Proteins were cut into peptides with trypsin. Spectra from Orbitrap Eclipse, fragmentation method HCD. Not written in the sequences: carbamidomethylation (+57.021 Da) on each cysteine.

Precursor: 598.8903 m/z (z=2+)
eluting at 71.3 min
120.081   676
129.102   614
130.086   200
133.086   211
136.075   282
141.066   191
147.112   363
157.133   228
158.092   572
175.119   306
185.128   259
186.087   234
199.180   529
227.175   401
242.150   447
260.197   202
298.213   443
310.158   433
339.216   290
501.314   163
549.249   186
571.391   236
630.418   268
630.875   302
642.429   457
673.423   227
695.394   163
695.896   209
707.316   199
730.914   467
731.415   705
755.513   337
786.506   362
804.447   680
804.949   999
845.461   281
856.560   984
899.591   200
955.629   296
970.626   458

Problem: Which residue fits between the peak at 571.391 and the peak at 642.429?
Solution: For a gap of 71.038, the match is alanine (A), with residue mass 71.037.

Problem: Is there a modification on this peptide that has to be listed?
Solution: Negative.

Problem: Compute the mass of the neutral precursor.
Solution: First m/z − 1.00728, then × 2: 1195.766 Da.

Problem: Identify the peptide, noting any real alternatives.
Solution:
* AGIVTLAILIGR 99%

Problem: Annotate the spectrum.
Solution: 175.12 -> y1; 571.39 -> y5; 642.43 -> y6; 755.51 -> y7; 856.56 -> y8; 955.63 -> y9; 242.15 -> b3; 158.09 -> y1-NH3; 298.21 -> int(LAI)

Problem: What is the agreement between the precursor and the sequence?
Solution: +0.7 ppm, based on a calculated m/z of 598.8899.

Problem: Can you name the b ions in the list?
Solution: b3.

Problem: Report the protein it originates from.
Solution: UbiA prenyltransferase domain-containing protein 1 homolog (heix, Q9V3R8), residues 260 to 271.

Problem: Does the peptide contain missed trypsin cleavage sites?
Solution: None were missed.